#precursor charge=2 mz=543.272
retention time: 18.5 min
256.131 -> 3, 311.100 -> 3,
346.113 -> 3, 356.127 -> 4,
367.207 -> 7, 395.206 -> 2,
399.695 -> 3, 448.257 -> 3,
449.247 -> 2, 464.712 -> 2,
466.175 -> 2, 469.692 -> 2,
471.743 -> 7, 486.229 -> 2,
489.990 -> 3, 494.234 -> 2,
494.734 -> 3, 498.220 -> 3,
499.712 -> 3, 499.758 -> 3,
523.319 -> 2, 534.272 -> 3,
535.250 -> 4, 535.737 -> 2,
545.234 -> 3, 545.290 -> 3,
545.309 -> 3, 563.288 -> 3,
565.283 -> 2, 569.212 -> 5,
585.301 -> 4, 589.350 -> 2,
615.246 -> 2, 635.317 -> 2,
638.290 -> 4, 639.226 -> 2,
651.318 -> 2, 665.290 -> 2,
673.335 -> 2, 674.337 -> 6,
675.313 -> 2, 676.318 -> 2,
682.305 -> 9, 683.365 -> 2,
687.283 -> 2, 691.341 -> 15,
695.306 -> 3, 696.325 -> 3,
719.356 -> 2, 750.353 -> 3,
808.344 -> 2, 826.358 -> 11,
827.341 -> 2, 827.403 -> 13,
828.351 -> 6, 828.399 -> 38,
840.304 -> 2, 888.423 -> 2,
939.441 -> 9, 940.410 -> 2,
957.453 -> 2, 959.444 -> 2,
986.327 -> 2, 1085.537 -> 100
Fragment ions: 448.257 [y4] | 563.288 [y5] | 691.341 [y6] | 828.399 [y7] | 499.758 [y9++] | 395.206 [b4] | 638.290 [b6] | 695.306 [b7] | 826.358 [b8] | 939.441 [b9] | 673.335 [y6-H2O] | 808.344 [b8-H2O] | 367.207 [a4] | 534.272 [precursor-H2O++] | 1085.537 [precursor] | 494.234 [internal-IHQD]
Peptide: SGIHQDGMLK (almost certain, 99%)
PTMs: none; Molecular formula: C45H76N14O15S; Protein match: 2-isopropylmalate synthase (leuA, B8H607); Residues: 307-316; Taxon: Caulobacter vibrioides; Precursor neutral mass: 1084.529 Da

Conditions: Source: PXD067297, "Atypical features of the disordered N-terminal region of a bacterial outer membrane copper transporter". organism=Caulobacter vibrioides NA1000. Sample details: strain: NA1000; medium: PYE. Enzyme used for proteolysis: trypsin. Instrument = timsTOF Pro.